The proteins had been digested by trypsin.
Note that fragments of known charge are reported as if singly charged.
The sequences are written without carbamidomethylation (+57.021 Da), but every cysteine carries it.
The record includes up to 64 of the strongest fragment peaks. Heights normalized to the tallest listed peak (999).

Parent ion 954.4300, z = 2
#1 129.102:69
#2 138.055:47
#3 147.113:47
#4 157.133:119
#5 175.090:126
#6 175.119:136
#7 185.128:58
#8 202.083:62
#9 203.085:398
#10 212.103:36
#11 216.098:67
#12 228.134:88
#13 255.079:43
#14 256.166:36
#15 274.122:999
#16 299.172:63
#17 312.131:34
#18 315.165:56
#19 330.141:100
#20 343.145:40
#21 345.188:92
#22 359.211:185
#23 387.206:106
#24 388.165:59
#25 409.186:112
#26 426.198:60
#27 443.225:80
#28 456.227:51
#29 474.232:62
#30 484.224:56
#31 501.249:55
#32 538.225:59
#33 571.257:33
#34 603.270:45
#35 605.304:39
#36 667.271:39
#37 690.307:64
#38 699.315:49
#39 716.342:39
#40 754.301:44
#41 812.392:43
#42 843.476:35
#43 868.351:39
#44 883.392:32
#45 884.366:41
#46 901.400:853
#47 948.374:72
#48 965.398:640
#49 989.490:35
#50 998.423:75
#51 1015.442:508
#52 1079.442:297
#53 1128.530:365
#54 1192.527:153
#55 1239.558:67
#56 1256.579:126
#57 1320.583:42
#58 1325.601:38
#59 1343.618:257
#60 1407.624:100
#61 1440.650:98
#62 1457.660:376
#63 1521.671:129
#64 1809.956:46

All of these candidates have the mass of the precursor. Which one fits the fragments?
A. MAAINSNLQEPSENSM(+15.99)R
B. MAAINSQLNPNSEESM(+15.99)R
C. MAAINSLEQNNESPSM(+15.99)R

It is B, MAAINSQLNPNSEESM(+15.99)R.

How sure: secure
Annotation: 274.122 = b3; 901.400 = y8-CH4SO; 965.398 = y8; 1015.442 = y9-CH4SO; 203.085 = b2; 1457.660 = y13-CH4SO; 1128.530 = y10-CH4SO; 1079.442 = y9; 1343.618 = y12-CH4SO; 359.211 = a4; 1192.527 = y10; 175.119 = y1; 1521.671 = y13; 175.090 = a2; 1256.579 = y11-CH4SO; 157.133 = int AI-CO; 409.186 = y3; 387.206 = b4; 330.141 = int NSQ; 1407.624 = y12; 345.188 = y3-CH4SO; 228.134 = int IN; 443.225 = int INSQ; 948.374 = y8-NH3; 216.098 = int SQ; 690.307 = y6-CH4SO; 299.172 = int AIN; 202.083 = int NS; 474.232 = y4-CH4SO; 538.225 = y4; 185.128 = int AI; 315.165 = int INS; 484.224 = b5-NH3; 501.249 = b5; 699.315 = b7-NH3; 603.270 = y5-CH4SO; 754.301 = y6; 812.392 = b8-NH3; 1320.583 = y11; 716.342 = b7; 868.351 = y7; 667.271 = y5; 212.103 = int NP; 256.166 = int AAI; 312.131 = int NSQ-H2O; 571.257 = b6-NH3